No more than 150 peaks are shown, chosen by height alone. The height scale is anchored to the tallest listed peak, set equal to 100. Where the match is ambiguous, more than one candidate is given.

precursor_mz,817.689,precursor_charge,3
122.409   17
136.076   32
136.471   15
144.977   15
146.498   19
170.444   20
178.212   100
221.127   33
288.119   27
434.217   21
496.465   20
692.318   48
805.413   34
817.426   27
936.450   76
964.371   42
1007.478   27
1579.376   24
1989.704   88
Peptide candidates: {"TFPLC(cam)FDDTDMTAMLENSSQK": 0.60, "something else": 0.40}
Identified fragments: 936.450 y(8); 692.318 y(6); 805.413 y(7); 221.127 a(2); 1007.478 y(9)

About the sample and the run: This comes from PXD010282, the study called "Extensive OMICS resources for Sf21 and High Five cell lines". The study's record names Spodoptera frugiperda and Trichoplusia ni. Sample conditions: strain: High Five; material: cells; extract: tryptic peptides, high pH reversed-phase prefractionated; method: MaxQuant Andromeda peak list, HCD FTMS. The protein sample was treated with trypsin for digestion. The software merged each recognised isotope cluster into one peak at charge 1.